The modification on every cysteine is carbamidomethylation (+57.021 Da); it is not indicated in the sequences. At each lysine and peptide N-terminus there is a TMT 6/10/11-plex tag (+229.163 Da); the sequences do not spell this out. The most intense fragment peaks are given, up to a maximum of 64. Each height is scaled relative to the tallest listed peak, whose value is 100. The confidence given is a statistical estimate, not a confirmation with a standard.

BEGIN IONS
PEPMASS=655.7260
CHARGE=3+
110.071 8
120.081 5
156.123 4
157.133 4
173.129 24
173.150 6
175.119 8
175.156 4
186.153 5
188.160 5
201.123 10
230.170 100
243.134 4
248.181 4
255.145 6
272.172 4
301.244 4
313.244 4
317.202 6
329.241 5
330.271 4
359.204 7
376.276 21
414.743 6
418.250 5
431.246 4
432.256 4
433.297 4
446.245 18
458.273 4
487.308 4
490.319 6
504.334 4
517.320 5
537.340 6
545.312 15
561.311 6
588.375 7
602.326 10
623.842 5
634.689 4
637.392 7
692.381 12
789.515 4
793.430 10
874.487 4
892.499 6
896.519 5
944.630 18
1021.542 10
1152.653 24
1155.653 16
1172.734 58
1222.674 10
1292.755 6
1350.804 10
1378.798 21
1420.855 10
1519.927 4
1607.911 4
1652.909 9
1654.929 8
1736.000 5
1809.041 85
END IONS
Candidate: SEVFTVEKPGGK, probability 99%
Monoisotopic mass: 1964.1551 Da; Bond coverage: 11 of 11; From protein: Atlastin-3 (ATL3, Q6DD88); Cleavage: one end was not made by the enzyme; Residues whose order the peaks leave open: none
Peak identities: 120.081 immonium F, 230.170 whole tag, 317.202 b1, 376.276 y1, 418.250 a2, 433.297 y2, 446.245 b2, 490.319 y3, 517.320 a3, 537.340 y6++, 545.312 b3, 637.392 y8++, 692.381 b4, 793.430 b5, 874.487 b6-H2O, 892.499 b6, 944.630 y5, 1021.542 b7, 1172.734 y7, 1350.804 a8, 1378.798 b8, 1420.855 y9, 1519.927 y10

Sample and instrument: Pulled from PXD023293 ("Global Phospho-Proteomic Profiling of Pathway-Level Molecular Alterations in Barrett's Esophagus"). This one is from Homo sapiens. Experimental condition: material: esophageal biopsy; multiplexed: Barrett's esophagus, paired adjacent normal and non-Barrett's control biopsies. Cleavage enzyme: trypsin. Acquisition was done on Q Exactive HF-X. Fragment peaks have been charge-reduced to 1+ wherever their charge could be determined.